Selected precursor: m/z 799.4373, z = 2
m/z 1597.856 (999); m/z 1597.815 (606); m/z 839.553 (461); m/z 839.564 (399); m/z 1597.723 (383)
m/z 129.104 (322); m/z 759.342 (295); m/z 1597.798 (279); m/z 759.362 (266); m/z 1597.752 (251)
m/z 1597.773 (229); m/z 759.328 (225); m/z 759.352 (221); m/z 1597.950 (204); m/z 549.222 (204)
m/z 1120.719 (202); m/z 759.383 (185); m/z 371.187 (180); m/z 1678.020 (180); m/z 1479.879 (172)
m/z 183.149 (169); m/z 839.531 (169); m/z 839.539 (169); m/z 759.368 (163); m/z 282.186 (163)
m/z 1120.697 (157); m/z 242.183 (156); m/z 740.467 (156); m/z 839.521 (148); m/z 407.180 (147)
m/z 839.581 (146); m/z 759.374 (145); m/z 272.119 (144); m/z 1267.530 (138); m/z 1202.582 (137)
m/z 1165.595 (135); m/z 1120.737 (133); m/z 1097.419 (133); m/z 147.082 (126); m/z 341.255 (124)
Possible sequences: {"IKVDKGVVPLAGTDGE": "fairly high"}
PTMs: none
Theoretical neutral mass: 1596.8723 Da
Matched intensity: 13%
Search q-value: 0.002
Measured neutral mass: 1596.860 Da
Assigned peaks:
759.352,y8
549.222,y6
1120.719,b11
839.531,b8
242.183,b2
740.467,b7
341.255,b3

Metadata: Sample organism: Homo sapiens. Conditions of this sample: run type: fraction series; strain: IHW09090; material: HLA-homozygous B lymphoblastoid cells; medium: RPMI with 15% fetal bovine serum and sodium pyruvate; extract: HLA-DQ-bound peptides (SPVL3 antibody affinity eluate); fraction: RP-HPLC fraction 19. The peptides under study were measured in the absence of a protease digestion step. Measurements were performed with TripleTOF 5600 as the instrument.